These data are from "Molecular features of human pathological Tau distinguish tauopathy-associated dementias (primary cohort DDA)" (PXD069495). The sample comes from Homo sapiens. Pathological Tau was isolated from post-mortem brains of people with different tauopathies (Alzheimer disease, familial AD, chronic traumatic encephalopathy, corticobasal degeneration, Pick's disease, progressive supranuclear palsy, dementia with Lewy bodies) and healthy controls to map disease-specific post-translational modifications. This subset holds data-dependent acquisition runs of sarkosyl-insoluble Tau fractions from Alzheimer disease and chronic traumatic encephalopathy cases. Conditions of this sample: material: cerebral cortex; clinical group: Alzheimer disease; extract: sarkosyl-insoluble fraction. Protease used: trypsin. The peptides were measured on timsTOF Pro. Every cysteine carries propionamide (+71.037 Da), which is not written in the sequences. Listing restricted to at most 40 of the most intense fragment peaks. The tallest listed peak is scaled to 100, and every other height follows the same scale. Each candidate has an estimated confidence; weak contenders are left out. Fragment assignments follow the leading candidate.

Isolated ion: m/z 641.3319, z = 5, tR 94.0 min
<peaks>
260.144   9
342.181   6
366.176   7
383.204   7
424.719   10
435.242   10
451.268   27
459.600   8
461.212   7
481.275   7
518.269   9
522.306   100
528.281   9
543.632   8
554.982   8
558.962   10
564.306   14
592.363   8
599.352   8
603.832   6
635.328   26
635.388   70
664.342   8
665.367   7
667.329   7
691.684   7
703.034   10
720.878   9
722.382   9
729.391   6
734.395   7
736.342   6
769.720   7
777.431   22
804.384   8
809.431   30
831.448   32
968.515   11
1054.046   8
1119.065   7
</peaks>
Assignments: y3 +YIR = 451.268; y4 +A = 522.306; y5 +I = 635.388; y6 +C = 809.431; b6 = 664.342; b7++ +T = 383.204; b11++ = 603.832; b12+++ +P = 435.242; b13++ +H = 720.878; b14++ +I = 777.431; b15+++ +H = 564.306; b19++ = 1054.046; b19+++ = 703.034; b8-H2O++ = 424.719; int PHIHLM = 729.391
Match: N[Deamidated]SKPVHTTILNPHIHLMGDESACIAYIR
Estimated confidence: 75%
Other contenders: NSKPVHTTILN[Deamidated]PHIHLMGDESACIAYIR 10%
The peaks do not settle the modification site.
Source protein: Calcium/calmodulin-dependent protein kinase type II subunit alpha (CAMK2A, Q9UQM7)
Residues: 406-433
Organism: Homo sapiens
Observed mass: 3201.623 Da